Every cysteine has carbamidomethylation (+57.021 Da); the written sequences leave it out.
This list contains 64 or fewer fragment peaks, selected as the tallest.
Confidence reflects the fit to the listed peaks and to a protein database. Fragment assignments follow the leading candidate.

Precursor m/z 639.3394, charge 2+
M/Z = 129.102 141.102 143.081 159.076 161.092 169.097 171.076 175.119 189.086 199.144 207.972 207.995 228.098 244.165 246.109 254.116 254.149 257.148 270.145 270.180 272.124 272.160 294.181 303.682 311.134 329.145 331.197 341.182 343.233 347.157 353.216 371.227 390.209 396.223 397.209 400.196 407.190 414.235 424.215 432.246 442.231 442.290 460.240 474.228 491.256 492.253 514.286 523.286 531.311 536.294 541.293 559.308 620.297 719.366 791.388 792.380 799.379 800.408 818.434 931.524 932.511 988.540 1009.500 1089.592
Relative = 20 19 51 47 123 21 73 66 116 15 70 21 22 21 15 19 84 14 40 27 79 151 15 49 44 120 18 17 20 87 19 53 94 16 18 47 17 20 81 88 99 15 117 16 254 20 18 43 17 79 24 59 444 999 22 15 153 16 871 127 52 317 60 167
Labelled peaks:
175.119  y1
390.209  y4
491.256  y5
620.297  y6
719.366  y7
818.434  y8
931.524  y9
988.540  y10
1089.592  y11
189.086  b2
347.157  b4
460.240  b5
559.308  b6
474.228  y5-NH3
536.294  y11-H2O^2
171.076  b2-H2O
272.124  b3-H2O
329.145  b4-H2O
442.231  b5-H2O
541.293  b6-H2O
161.092  a2
432.246  a5
531.311  a6
159.076  internal TG
199.144  internal VV
228.098  internal STG-H2O
246.109  internal STG
254.149  internal TGL-H2O
270.180  internal GLV
272.160  internal TGL
371.227  internal TGLV
Likeliest peptide: TSTGLVVETGSAR
Est. probability: 0.99
Alternative assignments: none
PTMs: none; Calculated mass: 1276.6623 Da; Bonds covered: 9 of 12; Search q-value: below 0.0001; Neutral mass: 1276.664 Da

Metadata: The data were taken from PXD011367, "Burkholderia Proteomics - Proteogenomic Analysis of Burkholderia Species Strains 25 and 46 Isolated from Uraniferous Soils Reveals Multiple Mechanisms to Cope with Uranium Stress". Taxon: Burkholderia sp. H5.7(2011). Cell pellets lysed in SDS buffer with freeze-thaw and bead beating; SDS-PAGE lanes cut into four sections, in-gel trypsin digestion; nanoLC C18 60 min gradient, Q Exactive HF data-dependent MS/MS; three technical replicates. Conditions of this sample: strain: SRS-46; genome: SAMN08567954; material: cells; treatment: uranyl nitrate; dose: 1000 µM uranium; time: 1 day; medium: 4 M medium with 0.04% yeast extract. The enzyme used for digestion was trypsin.